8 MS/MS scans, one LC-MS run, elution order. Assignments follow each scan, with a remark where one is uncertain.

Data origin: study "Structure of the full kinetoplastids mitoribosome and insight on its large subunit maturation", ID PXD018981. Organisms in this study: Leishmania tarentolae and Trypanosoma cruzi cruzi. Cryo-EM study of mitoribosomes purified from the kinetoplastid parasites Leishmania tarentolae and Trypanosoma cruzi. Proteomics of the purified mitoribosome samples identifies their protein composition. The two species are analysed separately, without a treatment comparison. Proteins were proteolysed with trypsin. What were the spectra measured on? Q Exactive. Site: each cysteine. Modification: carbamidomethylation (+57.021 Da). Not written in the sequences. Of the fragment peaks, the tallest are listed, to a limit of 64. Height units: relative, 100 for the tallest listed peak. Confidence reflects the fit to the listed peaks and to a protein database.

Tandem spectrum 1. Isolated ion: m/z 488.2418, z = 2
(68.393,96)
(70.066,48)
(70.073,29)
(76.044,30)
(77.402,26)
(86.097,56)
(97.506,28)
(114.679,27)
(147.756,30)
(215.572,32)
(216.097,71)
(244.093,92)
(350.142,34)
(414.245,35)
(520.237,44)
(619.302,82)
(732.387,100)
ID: NELVEESR - more likely than not, 80%; other - less likely, 20%
Peaks accounted for:
ion	m/z
L/I immonium	86.097
a(2)	216.097
b(2)	244.093
y(4)	520.237
y(5)	619.302
y(6)	732.387

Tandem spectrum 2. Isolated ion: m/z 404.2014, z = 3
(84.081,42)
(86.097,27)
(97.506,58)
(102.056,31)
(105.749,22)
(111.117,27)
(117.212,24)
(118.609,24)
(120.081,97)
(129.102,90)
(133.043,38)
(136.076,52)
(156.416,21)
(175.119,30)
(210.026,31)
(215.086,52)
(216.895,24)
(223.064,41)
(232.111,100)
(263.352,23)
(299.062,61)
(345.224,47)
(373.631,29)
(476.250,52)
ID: unknown

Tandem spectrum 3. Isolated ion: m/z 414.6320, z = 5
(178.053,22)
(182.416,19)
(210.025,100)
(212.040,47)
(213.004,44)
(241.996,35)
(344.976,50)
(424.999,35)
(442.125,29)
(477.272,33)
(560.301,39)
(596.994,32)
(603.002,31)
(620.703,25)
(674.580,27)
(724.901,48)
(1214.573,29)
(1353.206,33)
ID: not identified

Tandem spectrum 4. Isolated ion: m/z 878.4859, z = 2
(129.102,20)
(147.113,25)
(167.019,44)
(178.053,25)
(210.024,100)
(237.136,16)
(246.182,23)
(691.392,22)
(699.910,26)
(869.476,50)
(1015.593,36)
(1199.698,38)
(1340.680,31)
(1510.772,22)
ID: ELDQAALSIRQDGLVK - highly likely, 90%
Calculated mass: 1754.9527 Da | Precursor error: +2.6 ppm | Protein: Uncharacterized protein (ECC02_003637, A0A7J6YBB4) | Residues the ladder does not order: E1-D3, Q4-A5, A6-L7, S8-D12, G13-L14
Peaks accounted for:
ion	m/z
y(1)-18	129.102
y(1)	147.113
y(2)	246.182
y(13)-17^2+	691.392
y(13)^2+	699.910
p-18^2+	869.476
y(9)	1015.593
y(11)	1199.698
b(12)	1340.680
b(14)	1510.772

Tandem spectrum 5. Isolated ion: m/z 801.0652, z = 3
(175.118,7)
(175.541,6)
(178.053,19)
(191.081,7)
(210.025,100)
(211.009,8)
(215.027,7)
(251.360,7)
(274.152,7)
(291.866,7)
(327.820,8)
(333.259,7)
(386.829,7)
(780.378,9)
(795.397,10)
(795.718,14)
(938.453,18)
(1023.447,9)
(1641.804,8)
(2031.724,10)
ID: no peptide assigned

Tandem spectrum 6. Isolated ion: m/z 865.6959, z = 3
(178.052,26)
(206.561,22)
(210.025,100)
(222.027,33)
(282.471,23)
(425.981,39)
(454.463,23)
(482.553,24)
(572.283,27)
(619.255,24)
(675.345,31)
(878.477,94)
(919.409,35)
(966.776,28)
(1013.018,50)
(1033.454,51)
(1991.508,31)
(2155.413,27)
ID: no peptide assigned

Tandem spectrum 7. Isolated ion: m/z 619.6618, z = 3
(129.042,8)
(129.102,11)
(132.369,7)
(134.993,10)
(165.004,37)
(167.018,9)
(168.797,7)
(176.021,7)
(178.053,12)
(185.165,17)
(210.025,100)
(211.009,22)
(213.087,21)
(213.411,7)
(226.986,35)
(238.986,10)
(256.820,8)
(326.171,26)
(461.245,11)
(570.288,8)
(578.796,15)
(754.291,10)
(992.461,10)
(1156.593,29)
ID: unidentified

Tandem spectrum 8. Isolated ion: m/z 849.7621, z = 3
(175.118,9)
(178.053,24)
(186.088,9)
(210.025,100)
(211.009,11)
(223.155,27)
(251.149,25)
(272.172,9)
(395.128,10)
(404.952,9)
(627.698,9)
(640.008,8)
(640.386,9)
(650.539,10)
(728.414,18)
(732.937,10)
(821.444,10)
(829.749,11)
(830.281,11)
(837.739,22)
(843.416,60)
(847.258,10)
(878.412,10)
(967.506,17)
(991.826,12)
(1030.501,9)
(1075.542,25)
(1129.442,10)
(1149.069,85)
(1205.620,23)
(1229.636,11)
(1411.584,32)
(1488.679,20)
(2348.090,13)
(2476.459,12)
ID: HLFSEEYADQLQSIIAIREER - highly likely, 90%
Calculated mass: 2546.2765 Da | Precursor error: -4.7 ppm | Residues the ladder does not order: S4-E5, E6-Y7, A8-D9, Q10-E20
Peaks accounted for:
ion	m/z
y(1)	175.118
a(2)	223.155
b(2)	251.149
y(12)^2+	728.414
y(14)^2+	821.444
y(16)^2+	967.506
y(18)^2+	1075.542
y(19)^2+	1149.069
y(20)^2+	1205.620